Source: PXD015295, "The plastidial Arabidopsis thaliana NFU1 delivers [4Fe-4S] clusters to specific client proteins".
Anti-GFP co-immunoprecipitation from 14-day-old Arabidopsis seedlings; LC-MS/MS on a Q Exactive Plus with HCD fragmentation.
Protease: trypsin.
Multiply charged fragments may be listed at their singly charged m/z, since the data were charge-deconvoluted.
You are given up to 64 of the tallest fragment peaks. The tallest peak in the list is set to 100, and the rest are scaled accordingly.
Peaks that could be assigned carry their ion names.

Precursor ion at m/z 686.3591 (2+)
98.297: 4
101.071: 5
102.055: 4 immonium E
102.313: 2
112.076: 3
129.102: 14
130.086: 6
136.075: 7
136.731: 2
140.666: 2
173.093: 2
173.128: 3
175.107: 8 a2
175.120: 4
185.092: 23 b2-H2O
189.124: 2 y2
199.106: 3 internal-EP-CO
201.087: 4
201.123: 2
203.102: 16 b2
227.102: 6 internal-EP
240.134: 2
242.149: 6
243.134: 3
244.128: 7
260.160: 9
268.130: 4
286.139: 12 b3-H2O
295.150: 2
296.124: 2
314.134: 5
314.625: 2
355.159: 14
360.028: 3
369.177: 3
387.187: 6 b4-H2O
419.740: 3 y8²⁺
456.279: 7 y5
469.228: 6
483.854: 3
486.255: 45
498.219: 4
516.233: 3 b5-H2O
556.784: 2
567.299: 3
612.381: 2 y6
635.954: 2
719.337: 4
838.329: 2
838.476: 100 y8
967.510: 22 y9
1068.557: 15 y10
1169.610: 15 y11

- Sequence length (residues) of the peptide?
  Residues: 13.

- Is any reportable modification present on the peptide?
  No, nothing to report.

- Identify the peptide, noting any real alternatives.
  TTTTEPERPGLIG, probability 99%